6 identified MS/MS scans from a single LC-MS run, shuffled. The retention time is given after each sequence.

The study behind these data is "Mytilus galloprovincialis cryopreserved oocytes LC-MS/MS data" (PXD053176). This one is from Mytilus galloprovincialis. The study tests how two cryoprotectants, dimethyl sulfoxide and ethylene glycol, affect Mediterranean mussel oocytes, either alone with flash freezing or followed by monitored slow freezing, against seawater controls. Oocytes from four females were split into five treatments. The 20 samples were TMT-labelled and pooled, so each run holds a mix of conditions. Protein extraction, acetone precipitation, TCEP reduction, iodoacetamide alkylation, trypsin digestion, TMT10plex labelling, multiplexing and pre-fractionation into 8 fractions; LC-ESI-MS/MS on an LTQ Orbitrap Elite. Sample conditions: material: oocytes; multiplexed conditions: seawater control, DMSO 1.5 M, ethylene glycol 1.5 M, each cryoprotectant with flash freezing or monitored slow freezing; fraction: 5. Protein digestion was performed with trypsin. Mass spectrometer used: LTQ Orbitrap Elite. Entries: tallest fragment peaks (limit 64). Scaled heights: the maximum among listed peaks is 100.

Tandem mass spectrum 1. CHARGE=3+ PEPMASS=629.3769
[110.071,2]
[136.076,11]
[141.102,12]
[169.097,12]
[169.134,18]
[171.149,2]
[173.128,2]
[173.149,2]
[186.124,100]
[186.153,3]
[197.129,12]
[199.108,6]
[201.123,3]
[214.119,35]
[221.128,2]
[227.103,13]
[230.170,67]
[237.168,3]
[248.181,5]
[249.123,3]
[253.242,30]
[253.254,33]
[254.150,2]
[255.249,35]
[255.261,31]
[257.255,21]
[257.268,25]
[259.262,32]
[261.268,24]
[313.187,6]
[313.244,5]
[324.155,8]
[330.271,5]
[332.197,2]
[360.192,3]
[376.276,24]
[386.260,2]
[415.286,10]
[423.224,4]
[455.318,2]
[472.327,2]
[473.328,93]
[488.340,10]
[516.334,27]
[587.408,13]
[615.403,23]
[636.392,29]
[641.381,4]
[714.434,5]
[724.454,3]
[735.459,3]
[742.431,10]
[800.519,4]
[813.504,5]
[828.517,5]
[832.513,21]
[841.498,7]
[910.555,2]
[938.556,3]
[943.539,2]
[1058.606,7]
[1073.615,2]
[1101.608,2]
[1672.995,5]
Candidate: NVVTGK(tmt)PEPVYPK(tmt) (prob. 99%)
Peaks accounted for:
- a2, 186.124
- y2, 473.328
- tag ion, 230.170
- b2, 214.119
- y3, 636.392
- int(TGK(tmt)), 516.334
- y1, 376.276
- int(VTGK(tmt)), 615.403
- y5, 832.513
- immonium Y, 136.076
- int(PEP), 324.155
- y7, 1058.606
- b3, 313.187
- y11, 1672.995
- b6, 828.517
- int(GK(tmt)PE), 641.381
- a6, 800.519
- int(PEPV), 423.224
- y4, 735.459
- y2++, 237.168
- int(PVY), 360.192
- y2-H2O, 455.318
- y6-H2O, 943.539
tR = 85.8 min

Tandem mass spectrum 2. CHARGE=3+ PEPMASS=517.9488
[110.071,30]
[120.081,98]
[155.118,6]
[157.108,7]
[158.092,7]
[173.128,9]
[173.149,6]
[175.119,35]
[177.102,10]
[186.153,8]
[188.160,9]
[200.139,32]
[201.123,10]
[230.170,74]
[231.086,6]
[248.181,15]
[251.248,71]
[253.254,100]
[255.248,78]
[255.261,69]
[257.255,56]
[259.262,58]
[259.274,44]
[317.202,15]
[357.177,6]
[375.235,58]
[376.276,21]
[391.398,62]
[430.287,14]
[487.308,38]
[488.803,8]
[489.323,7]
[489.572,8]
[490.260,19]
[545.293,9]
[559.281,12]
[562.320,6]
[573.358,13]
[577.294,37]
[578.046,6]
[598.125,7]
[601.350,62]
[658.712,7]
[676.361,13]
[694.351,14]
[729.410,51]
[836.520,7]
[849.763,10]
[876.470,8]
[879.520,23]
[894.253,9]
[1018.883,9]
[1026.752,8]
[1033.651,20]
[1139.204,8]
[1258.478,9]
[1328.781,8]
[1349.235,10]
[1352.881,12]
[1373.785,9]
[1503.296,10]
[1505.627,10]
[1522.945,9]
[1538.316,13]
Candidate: (tmt)-SLGNAGFVSN(deam)SIR (prob. 99%)
Peaks accounted for:
- immonium F, 120.081
- tag ion, 230.170
- b4, 601.350
- y3, 375.235
- b6, 729.410
- b3, 487.308
- y5, 577.294
- y1, 175.119
- y4, 490.260
- b1, 317.202
- b2, 430.287
- a4, 573.358
- y6, 676.361
- y5-H2O, 559.281
- b7, 876.470
- y1-NH3, 158.092
- y1-H2O, 157.108
tR = 108.1 min

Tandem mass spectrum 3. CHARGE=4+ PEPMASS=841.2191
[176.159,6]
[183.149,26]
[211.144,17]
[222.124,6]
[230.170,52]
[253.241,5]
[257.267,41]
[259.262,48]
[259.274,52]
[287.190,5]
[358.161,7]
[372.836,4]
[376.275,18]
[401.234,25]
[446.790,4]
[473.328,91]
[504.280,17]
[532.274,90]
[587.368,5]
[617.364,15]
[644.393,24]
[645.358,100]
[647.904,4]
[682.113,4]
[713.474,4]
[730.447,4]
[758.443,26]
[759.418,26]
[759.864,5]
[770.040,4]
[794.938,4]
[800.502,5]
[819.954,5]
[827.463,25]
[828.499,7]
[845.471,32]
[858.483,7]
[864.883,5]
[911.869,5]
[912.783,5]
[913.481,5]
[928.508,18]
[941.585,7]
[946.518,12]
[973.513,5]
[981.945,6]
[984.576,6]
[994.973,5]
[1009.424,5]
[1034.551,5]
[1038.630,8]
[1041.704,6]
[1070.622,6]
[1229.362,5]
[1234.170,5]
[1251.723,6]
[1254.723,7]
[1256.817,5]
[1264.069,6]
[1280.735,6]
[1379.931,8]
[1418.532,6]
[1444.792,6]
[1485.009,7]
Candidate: (tmt)-GNMLLSTPILEDIK(tmt)IEYDVN(deam)GNPK(tmt) (prob. 99%)
Peaks accounted for:
- b4, 645.358
- y2, 473.328
- b3, 532.274
- tag ion, 230.170
- b6, 845.471
- y5, 759.418
- int(PI-CO), 183.149
- b5, 758.443
- b2, 401.234
- b6-H2O, 827.463
- y4, 644.393
- b7-H2O, 928.508
- y1, 376.275
- int(PI), 211.144
- a3, 504.280
- a4, 617.364
- b7, 946.518
- y6, 858.483
- int(LED), 358.161
- b10-H2O, 1251.723
- y7, 973.513
- b1, 287.190
- y3, 587.368
- a5, 730.447
- int(IK(tmt)IE), 713.474
tR = 183.3 min

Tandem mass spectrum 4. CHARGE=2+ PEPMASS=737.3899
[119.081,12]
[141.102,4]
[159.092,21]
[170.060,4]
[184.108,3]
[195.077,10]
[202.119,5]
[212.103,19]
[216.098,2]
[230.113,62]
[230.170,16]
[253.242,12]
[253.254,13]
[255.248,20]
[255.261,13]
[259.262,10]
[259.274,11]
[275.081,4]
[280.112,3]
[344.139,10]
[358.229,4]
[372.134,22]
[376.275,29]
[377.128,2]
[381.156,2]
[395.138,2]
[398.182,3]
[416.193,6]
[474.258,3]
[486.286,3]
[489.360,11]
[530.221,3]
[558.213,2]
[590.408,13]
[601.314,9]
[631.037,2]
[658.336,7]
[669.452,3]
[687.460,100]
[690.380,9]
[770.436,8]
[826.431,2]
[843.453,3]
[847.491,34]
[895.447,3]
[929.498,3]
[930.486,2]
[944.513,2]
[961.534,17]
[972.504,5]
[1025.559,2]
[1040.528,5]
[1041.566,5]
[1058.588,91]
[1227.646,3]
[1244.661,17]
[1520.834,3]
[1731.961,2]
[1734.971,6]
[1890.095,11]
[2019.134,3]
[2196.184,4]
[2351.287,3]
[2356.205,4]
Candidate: TQWPNC(cam)PTIK(tmt) (prob. 99%)
Peaks accounted for:
- y4, 687.460
- y7, 1058.588
- b2, 230.113
- y5, 847.491
- y1, 376.275
- int(PNC(cam)), 372.134
- immonium W, 159.092
- b2-H2O, 212.103
- y6, 961.534
- y8, 1244.661
- tag ion, 230.170
- y3, 590.408
- y2, 489.360
- b3, 416.193
- y7-NH3, 1041.566
- a2, 202.119
- int(NC(cam)), 275.081
- b3-H2O, 398.182
- y4-H2O, 669.452
- y8-NH3, 1227.646
- y6-NH3, 944.513
- int(WPNC(cam)), 558.213
tR = 95.9 min

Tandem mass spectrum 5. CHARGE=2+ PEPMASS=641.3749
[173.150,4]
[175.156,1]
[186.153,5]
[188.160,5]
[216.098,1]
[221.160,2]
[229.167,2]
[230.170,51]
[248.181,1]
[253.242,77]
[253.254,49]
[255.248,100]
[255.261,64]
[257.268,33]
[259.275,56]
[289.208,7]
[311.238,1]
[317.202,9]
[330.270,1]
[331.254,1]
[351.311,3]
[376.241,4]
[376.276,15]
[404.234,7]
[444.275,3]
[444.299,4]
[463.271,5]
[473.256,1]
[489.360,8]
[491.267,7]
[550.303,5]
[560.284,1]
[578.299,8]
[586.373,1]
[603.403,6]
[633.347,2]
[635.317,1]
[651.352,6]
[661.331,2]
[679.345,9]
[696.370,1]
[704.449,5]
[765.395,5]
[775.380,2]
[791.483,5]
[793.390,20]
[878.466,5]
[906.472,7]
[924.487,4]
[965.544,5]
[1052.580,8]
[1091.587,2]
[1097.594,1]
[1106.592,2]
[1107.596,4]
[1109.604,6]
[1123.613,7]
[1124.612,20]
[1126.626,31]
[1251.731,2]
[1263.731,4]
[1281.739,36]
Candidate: (tmt)-SSSSTNLK(tmt) (prob. 99%)
Peaks accounted for:
- tag ion, 230.170
- parent, 1281.739
- b6, 793.390
- y1, 376.276
- b5, 679.345
- b1, 317.202
- b4, 578.299
- y2, 489.360
- b7, 906.472
- a1, 289.208
- b3, 491.267
- b2, 404.234
- a5, 651.352
- y3, 603.403
- a3, 463.271
- a6, 765.395
- a4, 550.303
- y7, 965.544
- y4, 704.449
- y5, 791.483
- a2, 376.241
- b6-H2O, 775.380
- b5-H2O, 661.331
- b4-H2O, 560.284
- y3-NH3, 586.373
- b3-H2O, 473.256
tR = 59.4 min

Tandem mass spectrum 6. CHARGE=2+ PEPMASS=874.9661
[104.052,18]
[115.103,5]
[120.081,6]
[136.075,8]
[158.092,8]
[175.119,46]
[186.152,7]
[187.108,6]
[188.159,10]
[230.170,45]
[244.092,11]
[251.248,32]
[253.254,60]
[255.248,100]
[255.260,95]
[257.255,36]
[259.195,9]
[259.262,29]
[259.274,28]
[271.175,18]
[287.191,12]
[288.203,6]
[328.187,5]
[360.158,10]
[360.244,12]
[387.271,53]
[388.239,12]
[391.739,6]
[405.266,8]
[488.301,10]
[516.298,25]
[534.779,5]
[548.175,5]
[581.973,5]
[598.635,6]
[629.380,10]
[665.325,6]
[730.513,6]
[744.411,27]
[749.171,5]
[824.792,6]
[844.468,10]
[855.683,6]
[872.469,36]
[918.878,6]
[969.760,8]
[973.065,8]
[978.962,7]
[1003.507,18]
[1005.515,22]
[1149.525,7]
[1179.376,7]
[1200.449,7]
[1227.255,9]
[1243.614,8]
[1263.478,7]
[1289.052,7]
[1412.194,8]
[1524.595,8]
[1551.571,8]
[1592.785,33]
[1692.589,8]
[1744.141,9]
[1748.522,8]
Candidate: (tmt)-GTQLN(deam)QMMIDVLR (prob. 99%)
Peaks accounted for:
- y3, 387.271
- y1, 175.119
- tag ion, 230.170
- b6, 872.469
- b5, 744.411
- b3, 516.298
- y8, 1005.515
- b7, 1003.507
- immonium M, 104.052
- y2-NH3, 271.175
- b1, 287.191
- a2, 360.244
- b2, 388.239
- a3, 488.301
- a6, 844.468
- int(MID), 360.158
- b4, 629.380
- a1, 259.195
- y1-NH3, 158.092
- y2, 288.203
- int(IDV), 328.187
tR = 166.8 min